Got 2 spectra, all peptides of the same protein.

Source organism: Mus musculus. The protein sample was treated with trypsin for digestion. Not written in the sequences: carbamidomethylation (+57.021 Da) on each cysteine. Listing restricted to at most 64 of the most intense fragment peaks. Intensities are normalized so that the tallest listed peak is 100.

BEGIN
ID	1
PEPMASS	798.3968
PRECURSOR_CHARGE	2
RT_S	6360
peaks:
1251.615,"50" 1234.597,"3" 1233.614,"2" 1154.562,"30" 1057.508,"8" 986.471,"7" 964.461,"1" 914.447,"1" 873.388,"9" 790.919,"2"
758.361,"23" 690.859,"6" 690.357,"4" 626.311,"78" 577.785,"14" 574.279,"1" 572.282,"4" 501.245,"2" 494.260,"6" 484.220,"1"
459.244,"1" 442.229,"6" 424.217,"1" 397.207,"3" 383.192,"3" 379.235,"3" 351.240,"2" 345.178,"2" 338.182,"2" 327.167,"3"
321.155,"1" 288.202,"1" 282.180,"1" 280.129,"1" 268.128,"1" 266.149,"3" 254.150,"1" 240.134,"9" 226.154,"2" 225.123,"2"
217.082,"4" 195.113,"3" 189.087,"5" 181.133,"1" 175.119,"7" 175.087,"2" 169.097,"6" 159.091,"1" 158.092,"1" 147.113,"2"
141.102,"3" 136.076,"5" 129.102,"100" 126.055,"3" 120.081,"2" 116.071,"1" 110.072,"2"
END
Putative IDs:
* SEKPPAIDWAYYR (prob. 99%)
Fragment assignments: immonium Y 136.076; int. PA-CO 141.102; y1-NH3+ 158.092; immonium W 159.091; int. PA 169.097; y1+ 175.119; a2+ 189.087; int. PP 195.113; b2+ 217.082; int. KP 226.154; int. PPA 266.149; int. PAI 282.180; y2-NH3+ 321.155; b3-H2O+ 327.167; y2+ 338.182; b3+ 345.178; int. PPAI 379.235; int. PAID 397.207; b4-H2O+ 424.217; b4+ 442.229; y3-NH3+ 484.220; int. PPAID 494.260; y3+ 501.245; y4+ 572.282; y9++ 577.785; y10++ 626.311; y11++ 690.357; y11++ isotope 690.859; y5+ 758.361; y6+ 873.388; y7+ 986.471; y8+ 1057.508; y9+ 1154.562; y10-H2O+ 1233.614; y10-NH3+ 1234.597; y10+ 1251.615

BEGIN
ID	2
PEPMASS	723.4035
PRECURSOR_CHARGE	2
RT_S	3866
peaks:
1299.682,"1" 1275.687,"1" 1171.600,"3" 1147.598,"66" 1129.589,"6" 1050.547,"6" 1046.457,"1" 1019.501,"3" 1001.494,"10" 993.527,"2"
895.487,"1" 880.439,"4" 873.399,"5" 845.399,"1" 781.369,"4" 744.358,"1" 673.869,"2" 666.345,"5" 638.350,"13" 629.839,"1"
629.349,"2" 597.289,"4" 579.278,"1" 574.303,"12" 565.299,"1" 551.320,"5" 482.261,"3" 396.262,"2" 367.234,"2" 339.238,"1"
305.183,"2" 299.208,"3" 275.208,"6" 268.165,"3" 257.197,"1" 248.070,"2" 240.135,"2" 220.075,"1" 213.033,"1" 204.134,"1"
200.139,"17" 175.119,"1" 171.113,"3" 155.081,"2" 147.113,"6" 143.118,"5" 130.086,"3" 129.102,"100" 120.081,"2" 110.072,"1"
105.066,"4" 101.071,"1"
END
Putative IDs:
* VAKPGLVDDFEKK (prob. 99%)
Fragment assignments: immonium F 120.081; y1-H2O+ 129.102; y1-NH3+ 130.086; a2+ 143.118; y1+ 147.113; int. PG 155.081; b2+ 171.113; int. AK 200.139; y2-H2O+ 257.197; int. PGL 268.165; y2+ 275.208; b3+ 299.208; int. PGLV 367.234; b4+ 396.262; int. PGLVD 482.261; y4+ 551.320; y10-H2O++ 565.299; y10++ 574.303; int. PGLVDD 597.289; y11-H2O++ 629.349; y11-NH3++ 629.839; y11++ 638.350; y5+ 666.345; y12++ 673.869; y6+ 781.369; y7+ 880.439; b9+ 895.487; y8+ 993.527; y9+ 1050.547; y10-H2O+ 1129.589; y10+ 1147.598; b11+ 1171.600; y11+ 1275.687

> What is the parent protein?
ATP synthase peripheral stalk subunit d, mitochondrial (Atp5pd, Q9DCX2).

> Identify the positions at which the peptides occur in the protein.
SEKPPAIDWAYYR (46-58), VAKPGLVDDFEKK (61-73).

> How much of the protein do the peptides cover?
Out of 161 residues, 26; that is 16%.